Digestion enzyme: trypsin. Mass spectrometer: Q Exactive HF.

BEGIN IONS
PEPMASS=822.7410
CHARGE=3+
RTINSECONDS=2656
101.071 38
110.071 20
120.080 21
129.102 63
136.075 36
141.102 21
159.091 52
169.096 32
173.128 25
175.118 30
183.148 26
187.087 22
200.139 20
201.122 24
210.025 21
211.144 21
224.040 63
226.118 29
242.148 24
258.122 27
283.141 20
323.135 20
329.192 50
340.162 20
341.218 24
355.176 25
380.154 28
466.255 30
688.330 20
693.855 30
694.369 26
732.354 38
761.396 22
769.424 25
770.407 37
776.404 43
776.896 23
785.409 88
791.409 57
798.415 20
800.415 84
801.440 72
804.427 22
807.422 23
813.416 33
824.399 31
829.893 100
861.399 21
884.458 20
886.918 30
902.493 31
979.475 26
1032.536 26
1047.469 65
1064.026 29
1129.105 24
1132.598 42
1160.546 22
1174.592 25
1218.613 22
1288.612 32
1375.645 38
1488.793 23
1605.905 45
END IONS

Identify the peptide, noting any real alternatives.
NPQGLALNPWSGAIWEHEHGPR
Confidence in the match: confident

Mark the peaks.
101.07 [imm. Q] | 110.07 [imm. H] | 159.09 [imm. W] | 175.12 [y(1)] | 242.15 [internal-GLA] | 283.14 [internal-PQG] | 323.14 [b(3)-NH3] | 329.19 [y(3)] | 340.16 [b(3)] | 380.15 [b(4)-NH3] | 466.26 [y(4)] | 688.33 [y(12)²⁺] | 732.35 [y(6)] | 791.41 [b(8)-NH3] | 829.89 [y(14)²⁺] | 861.40 [y(7)] | 886.92 [y(15)²⁺] | 1047.47 [y(8)] | 1064.03 [y(19)²⁺] | 1160.55 [y(9)] | 1218.61 [b(12)-NH3] | 1288.61 [y(11)] | 1375.65 [y(12)]

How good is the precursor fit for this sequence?
Taking 822.7402 as the calculated m/z, the error equals +0.9 ppm.

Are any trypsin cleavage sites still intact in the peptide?
No.